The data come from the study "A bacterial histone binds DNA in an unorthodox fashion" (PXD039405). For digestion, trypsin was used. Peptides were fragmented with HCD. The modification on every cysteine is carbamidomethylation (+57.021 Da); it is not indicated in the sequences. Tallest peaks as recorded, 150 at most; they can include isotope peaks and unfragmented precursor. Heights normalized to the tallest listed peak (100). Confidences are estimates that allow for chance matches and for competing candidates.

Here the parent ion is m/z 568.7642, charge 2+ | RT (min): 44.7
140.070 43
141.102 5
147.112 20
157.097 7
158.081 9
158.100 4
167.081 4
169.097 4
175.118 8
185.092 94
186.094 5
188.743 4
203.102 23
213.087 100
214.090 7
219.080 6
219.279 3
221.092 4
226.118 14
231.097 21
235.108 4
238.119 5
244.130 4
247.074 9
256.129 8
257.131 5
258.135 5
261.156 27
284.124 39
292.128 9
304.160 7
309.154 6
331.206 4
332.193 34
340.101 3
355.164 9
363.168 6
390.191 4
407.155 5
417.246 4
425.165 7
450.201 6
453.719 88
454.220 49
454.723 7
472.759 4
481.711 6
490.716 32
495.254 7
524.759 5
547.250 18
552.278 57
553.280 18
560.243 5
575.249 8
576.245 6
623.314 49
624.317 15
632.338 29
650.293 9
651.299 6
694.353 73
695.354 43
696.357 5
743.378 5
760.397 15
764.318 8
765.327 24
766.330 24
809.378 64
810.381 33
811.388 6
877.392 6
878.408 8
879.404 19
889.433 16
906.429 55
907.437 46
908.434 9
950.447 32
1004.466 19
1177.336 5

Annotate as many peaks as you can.
m/z 147.112: y1 +K
m/z 261.156: y2 +N
m/z 332.193: y3 +A
m/z 495.254: y4 +Y
m/z 552.278: y5 +G
m/z 623.314: y6 +A
m/z 694.353: y7 +A
m/z 809.378: y8 +D
m/z 906.429: y9 +P
m/z 453.719: y9²⁺
m/z 231.097: b2 +ET
m/z 244.130: y2-NH3
m/z 213.087: b2-H2O
m/z 425.165: b4-H2O
m/z 203.102: a2
m/z 221.092: internal GY
m/z 235.108: internal YA
m/z 284.124: internal PDA
m/z 292.128: internal AGY
m/z 355.164: internal PDAA
m/z 363.168: internal AAGY
m/z 575.249: internal PDAAGY
m/z 214.090: b2-H2O+i
m/z 454.220: y9²⁺+i
m/z 454.723: y9²⁺+2i
m/z 553.280: y5+i
m/z 624.317: y6+i
m/z 695.354: y7+i
m/z 696.357: y7+2i
m/z 810.381: y8+i
m/z 811.388: y8+2i
m/z 907.437: y9+i
m/z 908.434: y9+2i

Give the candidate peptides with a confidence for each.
{"ETPDAAGYANK": "99%"}

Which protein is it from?
C4-dicarboxylate ABC transporter (B9G79_09660, A0A1Z3N8N7, Bdellovibrio bacteriovorus), residues 257 to 267.